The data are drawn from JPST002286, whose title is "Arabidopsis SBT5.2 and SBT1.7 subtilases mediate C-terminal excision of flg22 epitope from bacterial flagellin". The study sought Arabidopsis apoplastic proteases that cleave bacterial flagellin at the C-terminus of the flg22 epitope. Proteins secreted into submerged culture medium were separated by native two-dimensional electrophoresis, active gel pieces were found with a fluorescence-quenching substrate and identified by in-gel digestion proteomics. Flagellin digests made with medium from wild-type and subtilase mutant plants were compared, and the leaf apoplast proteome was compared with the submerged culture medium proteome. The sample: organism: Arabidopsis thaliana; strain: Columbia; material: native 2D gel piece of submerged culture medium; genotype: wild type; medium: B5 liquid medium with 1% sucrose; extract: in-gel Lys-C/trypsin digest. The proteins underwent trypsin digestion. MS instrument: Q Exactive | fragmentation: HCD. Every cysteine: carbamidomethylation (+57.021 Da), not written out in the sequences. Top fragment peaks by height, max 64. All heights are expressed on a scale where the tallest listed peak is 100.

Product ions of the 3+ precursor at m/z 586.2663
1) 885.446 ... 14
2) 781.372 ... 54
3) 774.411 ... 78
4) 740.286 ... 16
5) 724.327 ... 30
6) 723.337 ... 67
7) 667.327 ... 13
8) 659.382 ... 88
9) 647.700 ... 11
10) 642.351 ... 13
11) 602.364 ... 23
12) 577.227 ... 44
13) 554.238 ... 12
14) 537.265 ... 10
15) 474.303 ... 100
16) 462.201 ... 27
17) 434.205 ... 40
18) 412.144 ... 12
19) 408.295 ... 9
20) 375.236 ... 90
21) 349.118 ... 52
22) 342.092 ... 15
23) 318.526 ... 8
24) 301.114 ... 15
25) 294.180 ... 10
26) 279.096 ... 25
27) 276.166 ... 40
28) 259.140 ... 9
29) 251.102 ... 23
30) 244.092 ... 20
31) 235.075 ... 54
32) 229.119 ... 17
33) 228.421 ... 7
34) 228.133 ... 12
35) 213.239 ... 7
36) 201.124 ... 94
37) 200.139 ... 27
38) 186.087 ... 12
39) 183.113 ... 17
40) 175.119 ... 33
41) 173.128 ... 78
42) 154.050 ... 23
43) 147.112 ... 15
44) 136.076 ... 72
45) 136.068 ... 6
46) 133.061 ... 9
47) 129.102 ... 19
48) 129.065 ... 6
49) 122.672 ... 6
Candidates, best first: {"SM(ox)NIDYDQDGQVVTR": "99%"}
PTMs: oxidation on M2
Theoretical neutral mass: 1755.7734 Da
Error: +2.1 ppm
Share of listed intensity explained: 77%
Bond coverage: 12 of 14
Stretches of unproven order: S1-M2, D7-Q8
Assignments: 175.119 [y1]; 276.166 [y2]; 375.236 [y3]; 474.303 [y4]; 602.364 [y5]; 659.382 [y6]; 774.411 [y7]; 235.075 [b2]; 349.118 [b3]; 462.201 [b4]; 577.227 [b5]; 740.286 [b6]; 259.140 [y2-NH3]; 642.351 [y6-NH3]; 885.446 [y8-NH3]; 434.205 [a4]; 173.128 [internal VT-CO]; 183.113 [internal VT-H2O]; 186.087 [internal GQ]; 200.139 [internal NI-CO]; 201.124 [internal VT]; 228.133 [internal NI]; 229.119 [internal ID]; 244.092 [internal DQ]; 251.102 [internal DY-CO]; 279.096 [internal DY]; 301.114 [internal QDG]; 136.076 [immonium Y]